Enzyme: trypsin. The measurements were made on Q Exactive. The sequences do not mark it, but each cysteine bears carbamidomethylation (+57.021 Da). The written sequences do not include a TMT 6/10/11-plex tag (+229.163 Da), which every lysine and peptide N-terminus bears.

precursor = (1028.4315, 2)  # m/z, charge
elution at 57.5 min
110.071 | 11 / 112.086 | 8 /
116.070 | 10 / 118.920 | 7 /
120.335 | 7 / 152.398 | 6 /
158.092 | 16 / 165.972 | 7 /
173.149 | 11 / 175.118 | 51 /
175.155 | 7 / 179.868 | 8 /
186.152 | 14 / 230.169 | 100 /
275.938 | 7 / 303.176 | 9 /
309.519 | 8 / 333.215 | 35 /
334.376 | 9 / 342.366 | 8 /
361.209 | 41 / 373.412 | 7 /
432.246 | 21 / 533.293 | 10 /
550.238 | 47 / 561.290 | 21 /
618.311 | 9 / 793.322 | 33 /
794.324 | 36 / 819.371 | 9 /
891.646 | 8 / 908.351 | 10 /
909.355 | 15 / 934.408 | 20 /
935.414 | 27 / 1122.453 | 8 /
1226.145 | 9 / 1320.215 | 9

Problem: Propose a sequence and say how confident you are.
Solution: {"MAEGGSGDVDDAGDCSGAR": "99%"}

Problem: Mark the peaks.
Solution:
m/z 112.086: imm. R-NH3
m/z 158.092: y1-NH3
m/z 175.118: y1
m/z 230.169: intact tag
m/z 303.176: y3
m/z 333.215: a1
m/z 361.209: b1
m/z 432.246: b2
m/z 533.293: a3
m/z 550.238: y5
m/z 561.290: b3
m/z 618.311: b4
m/z 793.322: y8
m/z 908.351: y9
m/z 934.408: b8
m/z 1122.453: y11